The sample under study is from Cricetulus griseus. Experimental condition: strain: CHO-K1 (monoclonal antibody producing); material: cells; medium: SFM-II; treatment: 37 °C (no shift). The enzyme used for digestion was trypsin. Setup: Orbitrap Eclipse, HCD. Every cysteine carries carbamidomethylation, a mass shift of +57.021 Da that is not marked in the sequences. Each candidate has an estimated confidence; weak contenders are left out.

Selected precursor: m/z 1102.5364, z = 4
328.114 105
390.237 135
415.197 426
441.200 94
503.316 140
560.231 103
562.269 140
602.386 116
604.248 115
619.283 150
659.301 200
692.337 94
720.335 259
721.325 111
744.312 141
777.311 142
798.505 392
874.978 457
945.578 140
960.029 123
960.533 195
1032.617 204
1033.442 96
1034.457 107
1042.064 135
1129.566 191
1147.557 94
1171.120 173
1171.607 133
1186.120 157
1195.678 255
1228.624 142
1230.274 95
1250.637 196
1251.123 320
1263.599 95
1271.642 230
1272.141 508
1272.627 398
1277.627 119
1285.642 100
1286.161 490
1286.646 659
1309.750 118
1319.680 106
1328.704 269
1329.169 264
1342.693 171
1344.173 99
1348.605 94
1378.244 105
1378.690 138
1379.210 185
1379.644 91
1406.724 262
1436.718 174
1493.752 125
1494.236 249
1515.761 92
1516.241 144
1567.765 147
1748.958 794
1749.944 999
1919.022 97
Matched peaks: 390.237 = y3, 503.316 = y4, 602.386 = y5, 798.505 = y7, 945.578 = y8, 1032.617 = y9, 1195.678 = y10, 1748.958 = y15, 874.978 = y15^2+, 1919.022 = y17, 960.029 = y17^2+, 1271.642 = y23^2+, 415.197 = b3, 562.269 = b4, 619.283 = b5, 720.335 = b6, 1319.680 = y24-17^2+, 692.337 = a6, 328.114 = internal-PDD, 441.200 = internal-IPDD, 560.231 = internal-PEGEF, 659.301 = internal-PEGEFV, 960.533 = y17^2+ 13C, 1272.141 = y23^2+ 13C
Call: DIWFGTPEGEFVSMGVISDGNSYGIPDDLLYSFPVVIKDK (confidence 0.90)
Modifications: none
Intensity explained: 41%
Cleavages seen: 14 of 39
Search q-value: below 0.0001
Taxon: Cricetulus griseus
Observed mass: 4406.116 Da